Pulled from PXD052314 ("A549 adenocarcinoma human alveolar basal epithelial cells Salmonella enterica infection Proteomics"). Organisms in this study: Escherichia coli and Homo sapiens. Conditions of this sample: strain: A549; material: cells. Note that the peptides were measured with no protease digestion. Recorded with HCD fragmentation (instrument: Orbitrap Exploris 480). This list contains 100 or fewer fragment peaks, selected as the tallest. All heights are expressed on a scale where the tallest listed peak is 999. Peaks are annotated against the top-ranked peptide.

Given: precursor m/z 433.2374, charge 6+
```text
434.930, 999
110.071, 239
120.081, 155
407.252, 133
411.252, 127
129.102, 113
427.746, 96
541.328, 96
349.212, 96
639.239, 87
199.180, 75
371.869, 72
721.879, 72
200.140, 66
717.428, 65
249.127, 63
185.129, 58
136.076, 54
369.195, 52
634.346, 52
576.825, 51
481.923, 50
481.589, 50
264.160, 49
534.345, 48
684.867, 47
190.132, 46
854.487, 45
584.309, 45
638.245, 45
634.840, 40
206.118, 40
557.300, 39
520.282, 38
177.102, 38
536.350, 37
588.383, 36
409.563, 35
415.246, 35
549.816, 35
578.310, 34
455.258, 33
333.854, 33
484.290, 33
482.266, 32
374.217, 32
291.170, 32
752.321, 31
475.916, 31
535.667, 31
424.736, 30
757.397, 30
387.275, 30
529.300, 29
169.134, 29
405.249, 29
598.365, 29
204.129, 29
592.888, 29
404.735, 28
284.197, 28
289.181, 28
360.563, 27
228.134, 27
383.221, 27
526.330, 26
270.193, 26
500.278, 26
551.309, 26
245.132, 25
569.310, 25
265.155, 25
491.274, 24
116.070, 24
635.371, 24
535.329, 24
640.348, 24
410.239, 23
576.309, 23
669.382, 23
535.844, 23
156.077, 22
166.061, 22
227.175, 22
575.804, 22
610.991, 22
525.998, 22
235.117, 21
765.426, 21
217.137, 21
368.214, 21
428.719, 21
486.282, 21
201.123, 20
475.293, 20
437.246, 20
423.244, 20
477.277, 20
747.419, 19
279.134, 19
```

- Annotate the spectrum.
  110.071: H immonium, 116.070: y2-NH3^2+, 204.129: b3^2+, 270.193: b2, 289.181: b5^2+, 333.854: b9^3+, 371.869: b10^3+, 374.217: b7-H2O^2+, 383.221: b7^2+, 407.252: b3, 409.563: b11^3+, 427.746: y7^2+, 475.293: y4, 481.589: b13^3+, 481.923: b13^3+ M+1, 484.290: y8^2+, 491.274: b9-H2O^2+, 500.278: b9^2+, 557.300: b10^2+, 576.825: y10^2+, 578.310: y15^3+, 588.383: y5, 634.346: y11^2+, 684.867: y12^2+, 717.428: y6, 721.879: b13^2+, 747.419: b7-H2O, 757.397: b14^2+, 854.487: y7

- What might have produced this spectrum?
  RLHLGSTPHNLTDANIHELARKT (prob. 99%)

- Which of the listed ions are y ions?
  y4, y5, y6, y7, y8, y10, y11, y12 and y15.

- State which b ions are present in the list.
  b2, b3, b5, b7, b9, b10, b11, b13 and b14.

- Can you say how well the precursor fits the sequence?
  That is an error of -1.1 ppm, since the calculated m/z is 433.2379.

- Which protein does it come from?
  Vacuolar protein sorting-associated protein 4A (VPS4A, Q9UN37, Homo sapiens), residues 304 to 326.